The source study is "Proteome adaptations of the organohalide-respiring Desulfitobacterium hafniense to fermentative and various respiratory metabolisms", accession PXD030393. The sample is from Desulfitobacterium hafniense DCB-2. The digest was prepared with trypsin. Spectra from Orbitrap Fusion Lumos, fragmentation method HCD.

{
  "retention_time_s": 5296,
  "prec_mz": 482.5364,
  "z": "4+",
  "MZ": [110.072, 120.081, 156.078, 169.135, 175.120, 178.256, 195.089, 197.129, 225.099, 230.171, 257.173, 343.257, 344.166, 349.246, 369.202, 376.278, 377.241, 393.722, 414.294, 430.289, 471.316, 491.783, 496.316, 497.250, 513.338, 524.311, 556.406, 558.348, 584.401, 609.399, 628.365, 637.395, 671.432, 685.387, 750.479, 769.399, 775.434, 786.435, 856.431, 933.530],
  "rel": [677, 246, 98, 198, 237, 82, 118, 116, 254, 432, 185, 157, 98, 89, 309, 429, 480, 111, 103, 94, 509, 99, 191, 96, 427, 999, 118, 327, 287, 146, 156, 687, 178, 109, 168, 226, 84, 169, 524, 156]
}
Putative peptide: (+229.16)-LAGITPVM(+15.99)ITGDHK(+229.16)
Probability: 0.99
Elemental formula: C80[13C]8H149N19[15N]2O24S; Mass error: +7.8 ppm; Share of listed intensity explained: 41%; From protein: P-type Ca(2+) transporter (Dhaf_2380, B8FTH5); Protein positions: 530-543; Observed mass: 1926.116 Da
What each peak is: 110.072: imm(H); 230.171: intact tag; 257.173: y(2)++; 343.257: b(1); 344.166: int(PVM(+15.99)); 376.278: y(1); 393.722: y(5)++; 414.294: b(2); 471.316: b(3); 496.316: y(2)-NH3; 513.338: y(2); 556.406: a(4); 584.401: b(4); 628.365: y(3); 685.387: y(4); 786.435: y(5)
Probable co-eluting peptide: (+229.16)-LSQLFDHK(+229.16), 3+, precursor 482.63. Ions: 430.289: b(2); 558.348: b(3); 671.432: b(4); 775.434: y(4); 933.530: b(6)